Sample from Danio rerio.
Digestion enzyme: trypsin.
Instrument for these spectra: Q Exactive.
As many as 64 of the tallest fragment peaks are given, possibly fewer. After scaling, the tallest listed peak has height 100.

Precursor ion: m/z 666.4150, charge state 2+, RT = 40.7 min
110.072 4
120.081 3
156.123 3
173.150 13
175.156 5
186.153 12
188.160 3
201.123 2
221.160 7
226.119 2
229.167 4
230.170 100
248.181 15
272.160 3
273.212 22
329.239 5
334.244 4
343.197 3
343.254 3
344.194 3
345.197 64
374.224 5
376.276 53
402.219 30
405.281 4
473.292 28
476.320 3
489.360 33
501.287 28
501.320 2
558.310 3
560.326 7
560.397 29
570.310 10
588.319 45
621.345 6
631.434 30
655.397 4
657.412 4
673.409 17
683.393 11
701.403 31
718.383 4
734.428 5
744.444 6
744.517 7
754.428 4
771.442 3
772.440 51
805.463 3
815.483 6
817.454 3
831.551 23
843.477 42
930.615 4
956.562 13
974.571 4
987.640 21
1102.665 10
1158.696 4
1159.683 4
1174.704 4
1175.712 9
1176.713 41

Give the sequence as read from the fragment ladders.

In neutral form, the 2+ precursor at m/z 666.4150 has a mass of 1330.815 Da.

From the C-terminus, the y series, with water plus one proton (19.018) as its origin:
y1 376.276: +357.258 = K(+229.16)
y2 489.360: +113.084 = L/I
y3 560.397: +71.037 = A
y4 631.434: +71.037 = A
y5 744.517: +113.083 = L/I
y6 831.551: +87.034 = S
y7 930.615: +99.064 = V
y8 987.640: +57.025 = G
The gap from the last y ion to the whole peptide (MH+) is 344.18, which corresponds to possibly D, after taking off the terminal +229.16

b series, read from the N-terminus, starting from a proton (1.007):
b1 345.197: +344.190 = possibly D, after taking off the terminal +229.16
b2 402.219: +57.022 = G
b3 501.287: +99.068 = V
b4 588.319: +87.032 = S
b5 701.403: +113.084 = L/I
b6 772.440: +71.037 = A
b7 843.477: +71.037 = A
b8 956.562: +113.085 = L/I
Whole peptide (MH+, less water) minus the last b ion: 357.25 = K(+229.16)

The steps fix [344.190]GVSLAALK(tmt), where a mass stands for residues that they leave open. Any L could be I.

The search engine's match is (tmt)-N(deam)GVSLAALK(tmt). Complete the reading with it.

The gap of 344.190 is (tmt)-N(deam), calculated 344.190.
Peptide mass: 1330.823 Da (calculated).

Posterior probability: 99%
Peak identities:
| m/z | ion |
|---|---|
| 376.276 | y1 |
| 489.360 | y2 |
| 560.397 | y3 |
| 631.434 | y4 |
| 744.517 | y5 |
| 831.551 | y6 |
| 930.615 | y7 |
| 987.640 | y8 |
| 345.197 | b1 |
| 402.219 | b2 |
| 501.287 | b3 |
| 588.319 | b4 |
| 701.403 | b5 |
| 772.440 | b6 |
| 843.477 | b7 |
| 956.562 | b8 |
| 570.310 | b4-H2O |
| 683.393 | b5-H2O |
| 754.428 | b6-H2O |
| 374.224 | a2 |
| 473.292 | a3 |
| 560.326 | a4 |
| 673.409 | a5 |
| 744.444 | a6 |
| 815.483 | a7 |
| 657.412 | precursor-H2O++ |
| 201.123 | int(SL) |
| 272.160 | int(SLA) |
| 343.197 | int(SLAA) |
| 230.170 | whole tag |